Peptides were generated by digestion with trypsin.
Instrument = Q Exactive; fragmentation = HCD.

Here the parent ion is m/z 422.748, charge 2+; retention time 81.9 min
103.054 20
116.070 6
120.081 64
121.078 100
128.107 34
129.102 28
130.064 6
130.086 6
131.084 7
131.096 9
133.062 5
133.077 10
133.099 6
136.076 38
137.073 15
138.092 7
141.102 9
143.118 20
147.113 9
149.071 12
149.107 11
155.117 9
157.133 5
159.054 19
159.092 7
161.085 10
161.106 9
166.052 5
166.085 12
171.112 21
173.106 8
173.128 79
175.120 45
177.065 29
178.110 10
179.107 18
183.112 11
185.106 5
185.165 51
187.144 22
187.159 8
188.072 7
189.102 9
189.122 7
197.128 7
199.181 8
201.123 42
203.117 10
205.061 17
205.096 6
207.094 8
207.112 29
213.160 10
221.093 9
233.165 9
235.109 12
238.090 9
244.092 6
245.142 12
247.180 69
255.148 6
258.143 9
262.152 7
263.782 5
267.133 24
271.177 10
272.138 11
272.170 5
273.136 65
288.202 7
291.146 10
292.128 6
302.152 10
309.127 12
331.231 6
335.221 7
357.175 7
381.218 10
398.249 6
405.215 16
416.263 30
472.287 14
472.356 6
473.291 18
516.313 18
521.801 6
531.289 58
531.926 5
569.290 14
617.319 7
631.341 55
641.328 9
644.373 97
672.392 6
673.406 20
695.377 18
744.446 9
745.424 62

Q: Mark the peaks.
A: 175.120 = y1, 288.202 = y2, 416.263 = y3, 531.289 = y4, 644.373 = y5, 745.424 = y6, 201.123 = b2, 271.177 = y2-NH3, 398.249 = y3-H2O, 183.112 = b2-H2O, 173.128 = a2, 357.175 = internal-IDQ

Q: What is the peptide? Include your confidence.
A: VTIDQLR - fairly confident